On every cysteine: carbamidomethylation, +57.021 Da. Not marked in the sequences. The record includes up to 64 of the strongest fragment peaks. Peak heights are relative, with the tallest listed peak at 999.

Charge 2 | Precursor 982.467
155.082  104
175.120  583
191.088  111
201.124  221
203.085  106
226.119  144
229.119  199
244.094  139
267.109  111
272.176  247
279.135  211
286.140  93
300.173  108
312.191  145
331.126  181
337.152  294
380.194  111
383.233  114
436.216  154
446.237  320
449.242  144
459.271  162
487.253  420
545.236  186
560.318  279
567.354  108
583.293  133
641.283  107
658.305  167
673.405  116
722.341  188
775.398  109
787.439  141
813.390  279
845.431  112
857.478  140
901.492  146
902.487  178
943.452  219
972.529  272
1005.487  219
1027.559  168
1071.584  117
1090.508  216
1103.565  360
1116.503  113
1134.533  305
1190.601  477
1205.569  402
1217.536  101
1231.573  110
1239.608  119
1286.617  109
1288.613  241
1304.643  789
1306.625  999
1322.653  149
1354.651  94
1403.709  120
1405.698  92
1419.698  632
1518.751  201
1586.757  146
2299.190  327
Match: AMENVLTAETETLDGVDR
ID confidence: 0.99
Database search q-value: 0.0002
Taxon: Streptomyces rimosus
Order taken from the database: A1-M2, E3-V5, T10-E11, T12-D14, G15-D17
Fragment matches:
m/z 175.120: y1
m/z 446.237: y4
m/z 775.398: y7
m/z 1005.487: y9
m/z 1134.533: y10
m/z 1205.569: y11
m/z 1306.625: y12
m/z 1419.698: y13
m/z 203.085: b2
m/z 545.236: b5
m/z 1288.613: y12-H2O
m/z 813.390: b8-NH3
m/z 286.140: int LDG

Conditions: Organism: Streptomyces rimosus subsp. rimosus. Recorded for this sample: material: cells. Enzyme used for proteolysis: trypsin. Instrument of acquisition: Q Exactive HF. The software merged each recognised isotope cluster into one peak at charge 1.